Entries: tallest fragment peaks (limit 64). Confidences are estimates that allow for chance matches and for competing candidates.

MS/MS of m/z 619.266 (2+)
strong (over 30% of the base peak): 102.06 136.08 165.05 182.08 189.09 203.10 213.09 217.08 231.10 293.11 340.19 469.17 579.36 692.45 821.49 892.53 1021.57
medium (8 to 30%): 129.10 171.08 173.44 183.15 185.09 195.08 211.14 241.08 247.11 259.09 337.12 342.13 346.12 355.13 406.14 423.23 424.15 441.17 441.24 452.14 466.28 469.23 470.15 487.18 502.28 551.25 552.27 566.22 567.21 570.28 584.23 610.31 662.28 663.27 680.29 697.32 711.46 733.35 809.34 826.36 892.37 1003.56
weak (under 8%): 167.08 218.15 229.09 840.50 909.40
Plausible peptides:
- EENNPLETEY (almost certain, 99%)
PTMs: none; Calculated monoisotopic mass: 1236.5146 Da; Bond coverage: 6 of 9; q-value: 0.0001; Taxon: Homo sapiens; Measured neutral mass: 1236.517 Da
Peak assignments:
y1	182.08
b2	259.09
b4	487.18
b5	584.23
b6	697.32
b7	826.36
y2-H2O	293.11
y6-H2O	733.35
b2-H2O	241.08
b3-H2O	355.13
b4-H2O	469.17
b4-NH3	470.15
b5-H2O	566.22
b5-NH3	567.21
b6-NH3	680.29
b7-NH3	809.34
b8-H2O	909.40
a1	102.06
a2	231.10
int PLE	340.19
int PLET	441.24
int PLETE	570.28
immonium Y	136.08
Probably co-isolated: SEEAEIIRKY (2+, m/z 619.33): b2 217.08, b3 346.12, y3 466.28, y4 579.36, y5 692.45, y6 821.49, y7 892.53, y8 1021.57

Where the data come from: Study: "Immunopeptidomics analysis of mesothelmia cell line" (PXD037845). The sample was taken from Homo sapiens. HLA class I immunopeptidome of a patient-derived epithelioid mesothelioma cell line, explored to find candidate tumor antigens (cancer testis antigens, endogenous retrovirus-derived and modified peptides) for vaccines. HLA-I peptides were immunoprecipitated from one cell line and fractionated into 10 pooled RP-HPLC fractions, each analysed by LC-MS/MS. The peptides were measured without protease digestion. Analysis was carried out on Orbitrap Fusion.